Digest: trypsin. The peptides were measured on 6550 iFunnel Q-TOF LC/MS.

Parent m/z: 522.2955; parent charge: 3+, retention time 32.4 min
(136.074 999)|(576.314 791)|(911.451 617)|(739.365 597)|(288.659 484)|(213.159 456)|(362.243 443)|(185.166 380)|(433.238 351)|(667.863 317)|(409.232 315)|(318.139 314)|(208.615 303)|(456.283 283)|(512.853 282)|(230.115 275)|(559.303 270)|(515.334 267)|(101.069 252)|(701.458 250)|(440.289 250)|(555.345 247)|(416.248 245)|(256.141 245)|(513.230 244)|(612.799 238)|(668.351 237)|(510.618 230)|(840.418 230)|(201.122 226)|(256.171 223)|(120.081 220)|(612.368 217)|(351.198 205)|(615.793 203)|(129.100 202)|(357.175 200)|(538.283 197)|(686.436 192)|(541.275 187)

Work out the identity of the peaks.
351.198 y3; 576.314 y5; 288.659 y5++; 739.365 y6; 840.418 y7; 911.451 y8; 213.159 b2; 555.345 b5; 129.100 y1-H2O; 667.863 y12-H2O++; 668.351 y12-NH3++; 185.166 a2; 101.069 Imm-Q; 120.081 Imm-F; 136.074 Imm-Y

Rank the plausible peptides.
- VLTQLVATYPQGFK: 0.99

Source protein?
Cytochrome P450 4F2 (CYP4F2, P78329), residues 76 to 89 (not unique: other genes encoding it, 1).

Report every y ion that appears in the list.
y3, y5, y6, y7 and y8.